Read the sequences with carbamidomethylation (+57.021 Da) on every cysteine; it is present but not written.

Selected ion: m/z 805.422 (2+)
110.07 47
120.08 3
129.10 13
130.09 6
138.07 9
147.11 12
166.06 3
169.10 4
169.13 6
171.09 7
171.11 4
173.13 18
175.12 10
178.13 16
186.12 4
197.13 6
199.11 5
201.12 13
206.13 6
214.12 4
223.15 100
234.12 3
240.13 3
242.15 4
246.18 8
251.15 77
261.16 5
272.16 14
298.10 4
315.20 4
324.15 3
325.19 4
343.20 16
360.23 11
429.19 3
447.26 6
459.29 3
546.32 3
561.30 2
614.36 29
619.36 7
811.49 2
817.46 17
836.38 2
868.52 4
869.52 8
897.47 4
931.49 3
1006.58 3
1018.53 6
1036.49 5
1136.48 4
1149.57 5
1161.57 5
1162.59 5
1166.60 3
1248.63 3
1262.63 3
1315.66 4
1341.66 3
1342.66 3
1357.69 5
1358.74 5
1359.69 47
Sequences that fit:
#1 HLPTE[Methyl]SNPTPALYR | very likely, 90%
PTMs: methylation on E5; Theoretical neutral mass: 1608.8260 Da; Organism: Neurospora crassa
Fragment assignments: {"imm(H)": 110.07, "PA internal": 169.10, "PT-CO internal": 171.11, "y1+": 175.12, "PT internal": 199.11, "a2+": 223.15, "b2+": 251.15, "PTE[Methyl]S internal": 429.19, "y5+": 619.36, "y7+": 817.46, "y8+": 931.49, "y9+": 1018.53, "y11+": 1262.63, "y12-NH3+": 1342.66, "y12+": 1359.69}

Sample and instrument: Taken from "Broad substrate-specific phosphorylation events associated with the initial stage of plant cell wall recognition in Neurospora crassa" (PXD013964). Material from Neurospora crassa was analysed. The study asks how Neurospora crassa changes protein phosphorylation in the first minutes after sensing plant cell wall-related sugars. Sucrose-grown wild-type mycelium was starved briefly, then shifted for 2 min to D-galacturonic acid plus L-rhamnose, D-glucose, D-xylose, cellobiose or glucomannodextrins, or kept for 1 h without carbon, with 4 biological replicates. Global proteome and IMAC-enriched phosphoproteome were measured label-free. Experimental condition: strain: FGSC 2489; genotype: wild type; medium: Vogel's salts, pre-grown on 2% sucrose; treatment: glucomannodextrins; dose: 2 mM; time: 2 minute. Proteins were digested with trypsin. The experiment used Q Exactive as its mass spectrometer.